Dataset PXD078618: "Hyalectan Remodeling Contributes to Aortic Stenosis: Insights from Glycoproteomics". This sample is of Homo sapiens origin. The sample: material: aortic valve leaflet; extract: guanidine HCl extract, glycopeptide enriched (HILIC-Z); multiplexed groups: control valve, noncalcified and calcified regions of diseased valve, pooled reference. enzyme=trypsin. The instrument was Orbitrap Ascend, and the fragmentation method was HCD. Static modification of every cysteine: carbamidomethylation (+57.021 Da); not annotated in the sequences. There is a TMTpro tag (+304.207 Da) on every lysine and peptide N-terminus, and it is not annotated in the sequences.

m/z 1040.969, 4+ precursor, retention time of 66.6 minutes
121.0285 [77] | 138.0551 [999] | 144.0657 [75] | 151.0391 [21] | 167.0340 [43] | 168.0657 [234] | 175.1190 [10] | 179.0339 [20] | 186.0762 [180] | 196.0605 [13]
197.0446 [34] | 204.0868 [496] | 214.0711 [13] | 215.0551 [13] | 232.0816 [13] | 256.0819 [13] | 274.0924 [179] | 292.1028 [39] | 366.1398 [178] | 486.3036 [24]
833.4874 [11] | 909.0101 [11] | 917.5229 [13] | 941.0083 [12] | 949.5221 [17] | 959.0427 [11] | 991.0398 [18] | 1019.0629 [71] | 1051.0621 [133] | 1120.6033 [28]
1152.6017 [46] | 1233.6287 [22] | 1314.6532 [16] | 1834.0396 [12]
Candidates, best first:
  M(ox)IENGSLSFLPTLR carrying about 2263 Da of N-glycan of unsettled composition (90%)
Ion assignments: 175.1190 y1 | 486.3036 y4 | 833.4874 y7 | 1152.6017 b8 | 138.0551 oxonium HexNAc fragment | 144.0657 oxonium HexNAc fragment | 168.0657 oxonium HexNAc-2H2O | 186.0762 oxonium HexNAc-H2O | 204.0868 oxonium HexNAc | 274.0924 oxonium NeuAc-H2O | 292.1028 oxonium NeuAc | 366.1398 oxonium HexHexNAc | 949.5221 Y0++ | 1051.0621 Y1++ | 1233.6287 Y3++ | 1314.6532 Y4++